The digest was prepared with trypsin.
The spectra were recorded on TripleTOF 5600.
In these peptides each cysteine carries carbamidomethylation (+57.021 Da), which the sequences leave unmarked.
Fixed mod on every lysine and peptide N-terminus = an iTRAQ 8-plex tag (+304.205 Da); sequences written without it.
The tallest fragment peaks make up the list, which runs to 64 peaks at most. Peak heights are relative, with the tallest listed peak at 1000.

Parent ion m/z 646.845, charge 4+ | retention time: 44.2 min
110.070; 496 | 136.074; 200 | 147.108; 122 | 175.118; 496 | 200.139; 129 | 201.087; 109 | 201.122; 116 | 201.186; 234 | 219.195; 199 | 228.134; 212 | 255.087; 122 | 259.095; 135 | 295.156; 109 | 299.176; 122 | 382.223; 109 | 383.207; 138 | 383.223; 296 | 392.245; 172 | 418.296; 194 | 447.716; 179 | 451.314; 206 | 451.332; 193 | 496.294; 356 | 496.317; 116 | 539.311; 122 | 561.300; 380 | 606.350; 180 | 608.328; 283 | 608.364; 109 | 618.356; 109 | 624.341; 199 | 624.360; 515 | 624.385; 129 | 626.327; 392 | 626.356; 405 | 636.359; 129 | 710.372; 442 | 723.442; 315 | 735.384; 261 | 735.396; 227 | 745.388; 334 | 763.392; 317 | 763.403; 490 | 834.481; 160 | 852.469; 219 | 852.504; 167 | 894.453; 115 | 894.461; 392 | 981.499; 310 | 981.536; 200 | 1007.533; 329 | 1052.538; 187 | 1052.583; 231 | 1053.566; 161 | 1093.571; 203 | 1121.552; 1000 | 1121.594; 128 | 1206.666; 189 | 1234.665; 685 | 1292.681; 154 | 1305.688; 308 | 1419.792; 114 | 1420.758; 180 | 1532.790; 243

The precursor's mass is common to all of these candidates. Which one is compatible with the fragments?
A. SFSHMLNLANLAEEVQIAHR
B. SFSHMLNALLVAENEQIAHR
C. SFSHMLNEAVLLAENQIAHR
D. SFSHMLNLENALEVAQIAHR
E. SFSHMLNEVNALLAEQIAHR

Candidate A: SFSHMLNLANLAEEVQIAHR.

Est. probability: 0.99
Identified fragments:
  1121.55 b(7)
  1234.67 b(8)
  624.36 y(5)
  110.07 immonium H
  175.12 y(1)
  763.40 b(4)
  710.37 b(10)^2+
  626.36 b(3)
  561.30 b(7)^2+
  496.29 y(4)
  745.39 b(4)-H2O
  1007.53 b(6)
  981.50 y(8)
  1305.69 b(9)
  608.33 b(3)-H2O
  1532.79 b(11)
  852.47 y(7)
  228.13 int(LN)
  1093.57 a(7)
  1206.67 a(8)
  1052.54 y(9)
  392.25 b(1)
  1292.68 p^2+
  200.14 int(LN-CO)
  539.31 b(2)
  894.45 b(5)
  201.09 int(AE)
  295.16 y(2)-NH3